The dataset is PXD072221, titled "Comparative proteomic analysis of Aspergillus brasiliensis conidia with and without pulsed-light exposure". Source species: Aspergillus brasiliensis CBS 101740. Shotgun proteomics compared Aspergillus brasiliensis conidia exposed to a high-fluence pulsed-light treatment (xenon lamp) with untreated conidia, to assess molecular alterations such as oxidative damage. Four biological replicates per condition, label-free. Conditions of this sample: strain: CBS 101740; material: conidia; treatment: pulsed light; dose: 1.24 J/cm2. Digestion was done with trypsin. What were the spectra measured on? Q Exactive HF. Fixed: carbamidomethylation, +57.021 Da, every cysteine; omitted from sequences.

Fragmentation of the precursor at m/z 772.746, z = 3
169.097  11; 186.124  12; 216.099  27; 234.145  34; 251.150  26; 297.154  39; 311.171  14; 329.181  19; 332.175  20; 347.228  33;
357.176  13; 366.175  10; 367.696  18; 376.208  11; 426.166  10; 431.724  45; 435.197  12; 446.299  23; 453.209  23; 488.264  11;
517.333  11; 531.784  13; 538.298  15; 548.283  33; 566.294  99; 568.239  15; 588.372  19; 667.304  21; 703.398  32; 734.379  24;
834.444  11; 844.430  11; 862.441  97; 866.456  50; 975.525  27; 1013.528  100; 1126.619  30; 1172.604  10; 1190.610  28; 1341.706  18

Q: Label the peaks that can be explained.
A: 234.145 (y2) | 347.228 (y3) | 446.299 (y4) | 517.333 (y5) | 588.372 (y6) | 703.398 (y7) | 866.456 (y8) | 1013.528 (y9) | 1126.619 (y10) | 1341.706 (y12) | 251.150 (b2) | 366.175 (b3) | 453.209 (b4) | 566.294 (b5) | 332.175 (b6^2) | 734.379 (b7) | 367.696 (b7^2) | 862.441 (b8) | 431.724 (b8^2) | 975.525 (b9) | 488.264 (b9^2) | 531.784 (b10^2) | 1190.610 (b11) | 435.197 (b4-H2O) | 548.283 (b5-H2O) | 844.430 (b8-H2O) | 1172.604 (b11-H2O) | 538.298 (a5) | 834.444 (a8) | 169.097 (internal-PA) | 216.099 (internal-SQ) | 297.154 (internal-PAQ) | 311.171 (internal-QIS-H2O) | 329.181 (internal-QIS) | 357.176 (internal-DAAV) | 426.166 (internal-FYD)

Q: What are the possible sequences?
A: IHDSLPAQISQIFYDAAVISK
Certainty: 0.99